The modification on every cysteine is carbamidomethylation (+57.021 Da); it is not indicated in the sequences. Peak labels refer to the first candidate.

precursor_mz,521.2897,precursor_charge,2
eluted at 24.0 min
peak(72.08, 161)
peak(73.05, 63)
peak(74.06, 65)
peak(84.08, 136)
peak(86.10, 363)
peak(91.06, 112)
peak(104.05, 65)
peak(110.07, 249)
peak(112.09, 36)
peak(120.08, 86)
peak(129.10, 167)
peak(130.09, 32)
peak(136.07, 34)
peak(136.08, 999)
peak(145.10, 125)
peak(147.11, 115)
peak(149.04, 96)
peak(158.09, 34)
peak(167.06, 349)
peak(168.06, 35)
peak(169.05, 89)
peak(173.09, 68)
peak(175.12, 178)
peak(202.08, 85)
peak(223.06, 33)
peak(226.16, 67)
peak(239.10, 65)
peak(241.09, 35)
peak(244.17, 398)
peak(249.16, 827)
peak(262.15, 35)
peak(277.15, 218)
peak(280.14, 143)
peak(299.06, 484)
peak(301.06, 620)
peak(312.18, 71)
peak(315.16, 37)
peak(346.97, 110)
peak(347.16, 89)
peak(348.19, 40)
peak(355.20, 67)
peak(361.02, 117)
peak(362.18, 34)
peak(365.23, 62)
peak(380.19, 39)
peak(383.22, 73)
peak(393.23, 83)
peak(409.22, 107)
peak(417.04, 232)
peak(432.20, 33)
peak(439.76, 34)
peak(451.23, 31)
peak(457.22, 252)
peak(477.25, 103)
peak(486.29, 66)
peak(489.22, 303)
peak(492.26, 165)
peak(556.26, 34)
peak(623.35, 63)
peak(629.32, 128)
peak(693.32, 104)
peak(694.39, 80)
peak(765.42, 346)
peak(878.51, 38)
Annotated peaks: y1 = 147.11; y2 = 244.17; y4 = 486.29; y5 = 623.35; y5²⁺ = 312.18; y6 = 694.39; y7 = 765.42; y7²⁺ = 383.22; y8 = 878.51; y8²⁺ = 439.76; b2 = 277.15; b3 = 348.19; y1-H2O = 129.10; y1-NH3 = 130.09; y2-H2O = 226.16; y3-H2O = 355.20; a2 = 249.16; int(AAH) = 280.14; int(HIE-H2O) = 362.18; int(HIE) = 380.19; int(LAAH) = 393.23; int(AHIE) = 451.23; int(HIEP) = 477.25; imm K-NH3 = 84.08; imm L/I = 86.10; imm H = 110.07; imm Y = 136.08
Candidates: {"YLAAHIEPK": "99%"}
Calculated mass: 1040.5655 Da
Mass error: -0.6 ppm
Matched intensity: 51%
Backbone bonds with an ion: 7 of 8
Observed mass: 1040.565 Da
Order taken from the database: I6-E7

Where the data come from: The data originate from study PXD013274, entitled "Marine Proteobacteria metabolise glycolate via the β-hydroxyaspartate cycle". Sample species: Paracoccus denitrificans PD1222. Protease used: trypsin. Note that the instrument was Q Exactive.